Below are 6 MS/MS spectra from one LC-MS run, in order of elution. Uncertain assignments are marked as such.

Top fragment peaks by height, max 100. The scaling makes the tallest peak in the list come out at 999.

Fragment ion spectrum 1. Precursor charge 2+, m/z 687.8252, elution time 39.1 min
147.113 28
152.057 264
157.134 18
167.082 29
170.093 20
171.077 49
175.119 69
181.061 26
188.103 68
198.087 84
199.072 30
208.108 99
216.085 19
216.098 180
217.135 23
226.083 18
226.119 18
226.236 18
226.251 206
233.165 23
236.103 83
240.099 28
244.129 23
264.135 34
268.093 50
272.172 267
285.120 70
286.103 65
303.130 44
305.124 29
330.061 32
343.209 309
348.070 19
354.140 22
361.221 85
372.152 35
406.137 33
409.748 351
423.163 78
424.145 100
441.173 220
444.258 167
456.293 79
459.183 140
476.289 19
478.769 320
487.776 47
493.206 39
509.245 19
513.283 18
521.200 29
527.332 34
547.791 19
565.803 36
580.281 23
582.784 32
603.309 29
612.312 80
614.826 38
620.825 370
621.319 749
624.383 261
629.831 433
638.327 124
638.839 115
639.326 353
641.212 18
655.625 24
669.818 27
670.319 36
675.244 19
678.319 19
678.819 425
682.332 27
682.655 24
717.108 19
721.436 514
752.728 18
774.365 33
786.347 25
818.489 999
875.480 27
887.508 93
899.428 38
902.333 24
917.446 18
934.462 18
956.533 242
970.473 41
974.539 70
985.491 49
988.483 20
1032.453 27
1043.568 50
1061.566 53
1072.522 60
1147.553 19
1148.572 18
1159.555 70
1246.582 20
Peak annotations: 175.119 y1 +R | 272.172 y2 +P | 343.209 y3 +A | 456.293 y4 +L | 527.332 y5 +A | 624.383 y6 +P | 721.436 y7 +P | 361.221 y7++ | 818.489 y8 +P | 409.748 y8++ | 985.491 y9 +S[Phospho] | 1072.522 y10 +S | 1159.555 y11 +S | 580.281 y11++ | 1246.582 y12 +S | 216.098 b2 +QS | 303.130 b3 +S | 887.508 y9-H3PO4 | 444.258 y9-H3PO4++ | 974.539 y10-H3PO4 | 487.776 y10-H3PO4++ | 1061.566 y11-H3PO4 | 198.087 b2-H2O | 199.072 b2-NH3 | 285.120 b3-H2O | 286.103 b3-NH3 | 372.152 b4-H2O | 459.183 b5-H3PO4 | 902.333 b9-NH3 | 934.462 b10-H3PO4 | 188.103 a2 | 638.839 precursor-H3PO4++ | 678.819 precursor-H2O++ | 476.289 internal-PPPAL
Candidate sequences:
#1 QSSSS[Phospho]PPPALAPR (firm)

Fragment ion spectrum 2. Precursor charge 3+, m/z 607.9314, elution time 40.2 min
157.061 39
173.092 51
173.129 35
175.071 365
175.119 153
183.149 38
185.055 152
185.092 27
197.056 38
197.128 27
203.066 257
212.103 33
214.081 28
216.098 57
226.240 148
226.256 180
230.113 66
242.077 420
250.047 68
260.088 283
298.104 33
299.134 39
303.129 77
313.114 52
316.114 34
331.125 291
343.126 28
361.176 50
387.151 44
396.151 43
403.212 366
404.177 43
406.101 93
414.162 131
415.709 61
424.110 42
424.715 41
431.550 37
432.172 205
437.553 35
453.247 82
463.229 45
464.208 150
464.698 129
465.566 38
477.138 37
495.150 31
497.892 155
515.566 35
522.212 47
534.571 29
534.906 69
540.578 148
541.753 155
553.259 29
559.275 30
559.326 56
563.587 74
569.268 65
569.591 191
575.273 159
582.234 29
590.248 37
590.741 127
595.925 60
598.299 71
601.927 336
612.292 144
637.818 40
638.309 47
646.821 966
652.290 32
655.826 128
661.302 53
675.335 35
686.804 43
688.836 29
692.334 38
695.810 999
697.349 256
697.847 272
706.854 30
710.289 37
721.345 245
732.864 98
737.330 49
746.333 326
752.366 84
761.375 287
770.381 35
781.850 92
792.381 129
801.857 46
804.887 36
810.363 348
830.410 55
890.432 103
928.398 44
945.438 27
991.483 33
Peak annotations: 175.119 y1 +R | 403.212 y3 +PM | 928.398 y7 | 464.698 y7++ | 522.212 y8++ +D | 590.741 y9++ +H | 695.810 y11++ +PI | 746.333 y12++ +T | 781.850 y13++ +A | 810.363 y14++ +G | 540.578 y14+++ | 569.591 y15+++ +S | 203.066 b2 +DS | 260.088 b3 +G | 331.125 b4 +A | 432.172 b5 +T | 710.289 b13++ | 830.410 y7-H3PO4 | 415.709 y7-H3PO4++ | 945.438 y8-H3PO4 | 541.753 y9-H3PO4++ | 582.234 y9-NH3++ | 598.299 y10-H3PO4++ | 646.821 y11-H3PO4++ | 686.804 y11-H2O++ | 697.349 y12-H3PO4++ | 737.330 y12-H2O++ | 732.864 y13-H3PO4++ | 761.375 y14-H3PO4++ | 801.857 y14-NH3++ | 804.887 y15-H3PO4++ | 185.055 b2-H2O | 242.077 b3-H2O | 313.114 b4-H2O | 414.162 b5-H2O | 661.302 b13-H3PO4++ | 175.071 a2 | 303.129 a4 | 404.177 a5 | 575.273 precursor-H3PO4+++ | 601.927 precursor-H2O+++ | 173.092 internal-AT | 212.103 internal-GAT-H2O | 216.098 internal-SGA | 230.113 internal-GAT | 463.229 internal-PIHD | 697.847 y12-H3PO4++ isotope
Candidate sequences:
#1 DSGATPIHDGMRT[Phospho]PMR (firm)

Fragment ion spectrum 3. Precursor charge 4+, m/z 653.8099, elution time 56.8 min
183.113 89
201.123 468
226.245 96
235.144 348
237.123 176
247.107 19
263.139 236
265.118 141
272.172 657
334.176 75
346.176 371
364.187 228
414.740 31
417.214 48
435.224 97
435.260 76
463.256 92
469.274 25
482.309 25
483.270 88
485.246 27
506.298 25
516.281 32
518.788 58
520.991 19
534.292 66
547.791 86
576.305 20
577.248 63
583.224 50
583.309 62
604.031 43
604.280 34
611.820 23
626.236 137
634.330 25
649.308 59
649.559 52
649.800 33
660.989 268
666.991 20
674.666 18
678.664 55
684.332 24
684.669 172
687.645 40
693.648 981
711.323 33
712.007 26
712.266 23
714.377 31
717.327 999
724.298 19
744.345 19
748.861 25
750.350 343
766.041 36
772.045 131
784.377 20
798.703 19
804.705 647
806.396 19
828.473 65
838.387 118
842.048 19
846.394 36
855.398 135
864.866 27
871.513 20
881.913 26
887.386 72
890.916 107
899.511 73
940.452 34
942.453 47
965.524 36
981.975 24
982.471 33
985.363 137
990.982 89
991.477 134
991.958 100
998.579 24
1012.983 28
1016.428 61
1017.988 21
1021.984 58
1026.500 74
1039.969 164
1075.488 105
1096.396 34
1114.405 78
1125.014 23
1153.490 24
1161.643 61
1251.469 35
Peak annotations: 272.172 y2 +PR | 583.224 y5 +GSS[Phospho] | 712.266 y6 +E | 985.363 y9 +GSE | 1114.405 y10 +E | 1251.469 y11 +H | 626.236 y11++ | 724.298 y13++ +PV | 864.866 y16++ +PPS | 1039.969 y19++ +PPR | 693.648 y19+++ | 1075.488 y20++ +A | 717.327 y20+++ | 1125.014 y21++ +V | 750.350 y21+++ | 804.705 y22+++ +Y | 838.387 y23+++ +T | 201.123 b2 +VT | 364.187 b3 +Y | 463.256 b4 +V | 534.292 b5 +A | 485.246 y5-H3PO4 | 887.386 y9-H3PO4 | 1016.428 y10-H3PO4 | 1096.396 y10-H2O | 1153.490 y11-H3PO4 | 577.248 y11-H3PO4++ | 990.982 y19-H3PO4++ | 1026.500 y20-H3PO4++ | 183.113 b2-H2O | 346.176 b3-H2O | 516.281 b5-H2O | 435.260 a4 | 506.298 a5 | 649.308 precursor-H2O++++ | 649.559 precursor-NH3++++ | 235.144 internal-YV-CO | 237.123 internal-TY-CO | 247.107 internal-TY-H2O | 263.139 internal-YV | 265.118 internal-TY | 334.176 internal-YVA | 435.224 internal-TYVA | 991.477 y19-H3PO4++ isotope
Candidate sequences:
#1 VTYVAPPRPPSPVHEGSEEGSS[Phospho]PR (good)
#2 VTYVAPPRPPSPVHEGSEEGS[Phospho]SPR (speculative)

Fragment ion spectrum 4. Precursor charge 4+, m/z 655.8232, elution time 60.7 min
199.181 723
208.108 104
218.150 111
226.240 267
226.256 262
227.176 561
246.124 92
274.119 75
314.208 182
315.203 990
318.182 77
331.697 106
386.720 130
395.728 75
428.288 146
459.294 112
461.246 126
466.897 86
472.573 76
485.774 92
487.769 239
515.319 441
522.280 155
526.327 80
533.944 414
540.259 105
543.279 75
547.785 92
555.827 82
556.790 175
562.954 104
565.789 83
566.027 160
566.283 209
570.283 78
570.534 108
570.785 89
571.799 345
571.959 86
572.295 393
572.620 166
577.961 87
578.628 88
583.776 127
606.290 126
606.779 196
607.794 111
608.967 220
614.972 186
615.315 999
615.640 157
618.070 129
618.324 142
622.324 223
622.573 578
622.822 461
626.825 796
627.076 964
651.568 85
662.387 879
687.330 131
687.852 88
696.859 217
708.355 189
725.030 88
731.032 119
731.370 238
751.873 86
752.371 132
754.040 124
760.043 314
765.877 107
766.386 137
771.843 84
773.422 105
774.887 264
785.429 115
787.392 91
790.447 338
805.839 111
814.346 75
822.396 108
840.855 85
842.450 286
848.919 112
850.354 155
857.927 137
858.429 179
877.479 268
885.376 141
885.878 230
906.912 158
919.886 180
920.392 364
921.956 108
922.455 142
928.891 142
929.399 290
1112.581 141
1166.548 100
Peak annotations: 218.150 y2 +AK | 315.203 y3 +P | 428.288 y4 +L | 515.319 y5 +S | 662.387 y6 +F | 331.697 y6++ | 790.447 y7 +Q | 395.728 y7++ | 877.479 y8 +S | 487.769 y9++ +P | 227.176 b2 +IL | 314.208 b3 +S | 696.859 b14++ | 773.422 y7-NH3 | 386.720 y7-H2O++ | 771.843 y15-H2O++ | 522.280 b10-NH3++ | 687.852 b14-H2O++ | 731.370 b15-H2O++ | 774.887 b16-H3PO4++ | 906.912 b18-H2O++ | 199.181 a2 | 651.568 precursor-NH3++++
Candidate sequences:
#1 ILSPAHKPESSSGTSS[Phospho]PSQFSLPAK (tentative)
#2 ILSPAHKPES[Phospho]SSGTSSPSQFSLPAK (speculative)
#3 ILSPAHKPESSSGTS[Phospho]SPSQFSLPAK (speculative)
#4 ILSPAHKPESS[Phospho]SGTSSPSQFSLPAK (speculative)
Another precursor seems to contribute: GLFLDSC[Carbamidomethyl]HAHC[Carbamidomethyl]QGGSAASWSGDKGPQVANTR (5+), giving 318.182 b3 | 461.246 y4 | 785.429 y7 | 842.450 y8

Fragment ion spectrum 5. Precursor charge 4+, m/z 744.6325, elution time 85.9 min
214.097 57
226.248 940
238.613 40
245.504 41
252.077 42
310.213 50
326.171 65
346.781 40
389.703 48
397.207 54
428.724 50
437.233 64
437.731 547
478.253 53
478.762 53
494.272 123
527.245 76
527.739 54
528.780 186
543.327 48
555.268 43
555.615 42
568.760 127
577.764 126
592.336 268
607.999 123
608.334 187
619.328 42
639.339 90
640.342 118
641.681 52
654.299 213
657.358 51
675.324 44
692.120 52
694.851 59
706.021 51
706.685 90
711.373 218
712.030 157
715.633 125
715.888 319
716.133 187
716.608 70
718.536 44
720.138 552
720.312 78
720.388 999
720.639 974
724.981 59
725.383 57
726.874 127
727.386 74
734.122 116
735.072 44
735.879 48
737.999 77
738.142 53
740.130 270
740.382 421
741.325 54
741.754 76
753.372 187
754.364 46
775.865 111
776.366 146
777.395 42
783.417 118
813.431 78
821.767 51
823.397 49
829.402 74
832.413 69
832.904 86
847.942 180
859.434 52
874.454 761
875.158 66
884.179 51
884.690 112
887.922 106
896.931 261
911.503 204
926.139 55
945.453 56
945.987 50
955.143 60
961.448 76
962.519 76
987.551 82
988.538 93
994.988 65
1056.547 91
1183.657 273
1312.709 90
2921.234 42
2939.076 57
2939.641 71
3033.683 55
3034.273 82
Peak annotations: 640.342 y6 | 777.395 y7 +H | 874.454 y8 +P | 437.731 y8++ | 987.551 y9 +I | 494.272 y9++ | 1183.657 y11 +PV | 592.336 y11++ | 1312.709 y12 +E | 813.431 y15++ +EAI | 911.503 y17++ +PV | 607.999 y17+++ | 641.681 y18+++ +T | 527.245 b9++ | 577.764 b10++ +T | 775.865 b14++ | 832.413 b15++ +I | 555.268 b15+++ | 896.931 b16++ +E | 945.453 b17++ +P | 994.988 b18++ +V | 428.724 y8-H2O++ | 478.253 b9-H3PO4++ | 1056.547 b10-H3PO4 | 528.780 b10-H3PO4++ | 568.760 b10-H2O++ | 726.874 b14-H3PO4++ | 783.417 b15-H3PO4++ | 823.397 b15-H2O++ | 847.942 b16-H3PO4++ | 887.922 b16-H2O++ | 945.987 b18-H3PO4++ | 720.138 precursor-H3PO4++++ | 740.130 precursor-H2O++++ | 740.382 precursor-NH3++++ | 310.213 internal-PVI | 326.171 internal-PVE | 397.207 internal-PVEA | 639.339 internal-PVEAIE | 608.334 y17+++ isotope | 720.388 precursor-H3PO4++++ isotope | 720.639 precursor-H3PO4++++ 2nd isotope | 776.366 b14++ isotope
Candidate sequences:
#1 LSSKLS[Phospho]GYHTPVEAIEPVIPHHELGGK (speculative)
#2 LS[Phospho]SKLSGYHTPVEAIEPVIPHHELGGK (speculative)
#3 LSS[Phospho]KLSGYHTPVEAIEPVIPHHELGGK (speculative)

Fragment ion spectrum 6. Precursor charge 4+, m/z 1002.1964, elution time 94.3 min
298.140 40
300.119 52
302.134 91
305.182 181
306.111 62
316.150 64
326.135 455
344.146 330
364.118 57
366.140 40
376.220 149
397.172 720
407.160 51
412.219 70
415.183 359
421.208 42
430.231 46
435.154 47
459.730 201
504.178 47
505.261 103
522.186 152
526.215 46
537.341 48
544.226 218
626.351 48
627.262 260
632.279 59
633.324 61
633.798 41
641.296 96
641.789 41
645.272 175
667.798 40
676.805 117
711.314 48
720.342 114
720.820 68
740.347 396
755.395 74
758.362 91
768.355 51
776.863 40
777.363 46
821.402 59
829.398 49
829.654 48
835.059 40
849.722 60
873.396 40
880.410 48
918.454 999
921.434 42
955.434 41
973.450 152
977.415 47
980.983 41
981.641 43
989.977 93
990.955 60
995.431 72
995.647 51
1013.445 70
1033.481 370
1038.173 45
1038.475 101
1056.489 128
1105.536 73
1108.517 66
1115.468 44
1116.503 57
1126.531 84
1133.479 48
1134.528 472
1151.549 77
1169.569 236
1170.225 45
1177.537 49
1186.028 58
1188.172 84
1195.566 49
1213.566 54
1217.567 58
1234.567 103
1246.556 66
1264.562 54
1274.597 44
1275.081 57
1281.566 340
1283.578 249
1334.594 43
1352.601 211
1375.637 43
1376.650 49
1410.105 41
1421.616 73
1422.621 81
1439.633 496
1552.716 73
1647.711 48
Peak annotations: 305.182 y3 +ASK | 376.220 y4 +A | 505.261 y5 +E | 633.324 y6 +Q | 821.402 y8 +TS | 918.454 y9 +P | 459.730 y9++ | 1033.481 y10 +D | 1134.528 y11 +T | 1281.566 y12 +M[Oxidation] | 1352.601 y13 +A | 676.805 y13++ | 1439.633 y14 +S | 1552.716 y15 +I | 776.863 y15++ | 921.434 y18++ +STT | 1186.028 y23++ | 1410.105 y27++ | 344.146 b3 +[Acetyl]-AET | 415.183 b4 +A | 544.226 b5 +E | 645.272 b6 +T | 758.362 b7 +I | 973.450 b9 +NT | 1217.567 y12-CH4SO | 632.279 y12-H2O++ | 1334.594 y13-H2O | 667.798 y13-H2O++ | 1375.637 y14-CH4SO | 1421.616 y14-H2O | 711.314 y14-H2O++ | 768.355 y15-NH3++ | 326.135 b3-H2O | 397.172 b4-H2O | 526.215 b5-H2O | 627.262 b6-H2O | 740.347 b7-H2O | 955.434 b9-H2O | 1056.489 b10-H2O | 1169.569 b11-H2O | 316.150 a3 | 302.134 internal-ETA | 306.111 internal-SAM[Oxidation] | 364.118 internal-M[Oxidation]TD | 407.160 internal-SAM[Oxidation]T | 421.208 internal-PPPE | 430.231 internal-TINT | 435.154 internal-AM[Oxidation]TD | 777.363 y15++ isotope | 1376.650 y14-CH4SO isotope | 1422.621 y14-H2O isotope
Candidate sequences:
#1 [Acetyl]-AETAETINTTISS[Phospho]PPPESESSTTISAM[Oxidation]TDPTSQEAASK (fair)
#2 [Acetyl]-AETAETINTTIS[Phospho]SPPPESESSTTISAM[Oxidation]TDPTSQEAASK (speculative)
#3 [Acetyl]-AETAETINTT[Phospho]ISSPPPESESSTTISAM[Oxidation]TDPTSQEAASK (speculative)
#4 [Acetyl]-AETAETINTTISSPPPES[Phospho]ESSTTISAM[Oxidation]TDPTSQEAASK (speculative)

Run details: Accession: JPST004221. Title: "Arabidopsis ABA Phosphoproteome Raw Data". Sample from Arabidopsis thaliana. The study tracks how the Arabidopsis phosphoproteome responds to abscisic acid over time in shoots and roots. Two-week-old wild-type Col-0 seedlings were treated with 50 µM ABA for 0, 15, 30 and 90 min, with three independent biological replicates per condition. The sample: strain: Col-0; genotype: wild type; material: shoot; treatment: abscisic acid (ABA); dose: 50 µM; time: 90 min; extract: phosphopeptide enrichment (HAMMOC). The protease used was trypsin. MS/MS on Q Exactive, fragmentation by HCD.